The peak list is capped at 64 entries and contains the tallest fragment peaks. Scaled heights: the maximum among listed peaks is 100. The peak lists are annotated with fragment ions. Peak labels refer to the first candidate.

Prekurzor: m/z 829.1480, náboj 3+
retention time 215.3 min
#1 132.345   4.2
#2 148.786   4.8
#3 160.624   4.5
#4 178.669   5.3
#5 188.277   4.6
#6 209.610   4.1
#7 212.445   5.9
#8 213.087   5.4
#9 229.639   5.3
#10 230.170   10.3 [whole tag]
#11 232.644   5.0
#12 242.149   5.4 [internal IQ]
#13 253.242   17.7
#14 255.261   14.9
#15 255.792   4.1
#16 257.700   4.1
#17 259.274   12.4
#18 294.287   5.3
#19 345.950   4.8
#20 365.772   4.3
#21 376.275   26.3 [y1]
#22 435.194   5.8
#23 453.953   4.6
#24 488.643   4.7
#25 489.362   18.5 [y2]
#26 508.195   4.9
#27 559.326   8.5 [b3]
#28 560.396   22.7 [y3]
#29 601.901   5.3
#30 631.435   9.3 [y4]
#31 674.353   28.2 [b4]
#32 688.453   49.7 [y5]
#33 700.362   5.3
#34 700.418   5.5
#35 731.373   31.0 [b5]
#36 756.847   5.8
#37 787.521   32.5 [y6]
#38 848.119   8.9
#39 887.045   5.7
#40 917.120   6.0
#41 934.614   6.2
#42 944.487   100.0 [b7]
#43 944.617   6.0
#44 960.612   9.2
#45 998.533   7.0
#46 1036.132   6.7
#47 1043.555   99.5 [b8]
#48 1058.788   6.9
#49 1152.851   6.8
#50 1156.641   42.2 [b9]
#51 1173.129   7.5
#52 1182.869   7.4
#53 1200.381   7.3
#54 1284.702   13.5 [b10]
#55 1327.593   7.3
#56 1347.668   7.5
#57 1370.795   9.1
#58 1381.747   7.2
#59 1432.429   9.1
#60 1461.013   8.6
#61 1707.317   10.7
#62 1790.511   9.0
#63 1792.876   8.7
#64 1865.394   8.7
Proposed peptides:
1) (tmt)-TLDN(deam)GVNVIQLETAVGAAIK(tmt)	99%
Modified residues: a TMT 6/10/11-plex tag on the N-terminus, deamidation on N4 and a TMT 6/10/11-plex tag on K20
Molecular formula: C104[13C]8H191N25[15N]2O35
Matched intensity: 60%
Bond coverage: 13 of 19
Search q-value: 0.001
Protein: UTP--glucose-1-phosphate uridylyltransferase (MGAL_10B071031, A0A8B6ET33)
Location: 368-387
Taxon: Mytilus galloprovincialis
Observed mass: 2484.422 Da
Residues the ladder does not order: T1-D3, V6-N7, L11-A14

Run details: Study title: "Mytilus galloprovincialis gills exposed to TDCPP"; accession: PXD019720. Species sampled: Mytilus galloprovincialis. Experimental condition: run type: fraction series; material: gills; mixed conditions: control, solvent control (acetone) and TDCPP 10 µg/L at 7 and 28 days; extract: high pH reversed-phase peptide fraction; fraction: fraction 5. Digested with trypsin. Mass spectrometer used: LTQ Orbitrap Elite.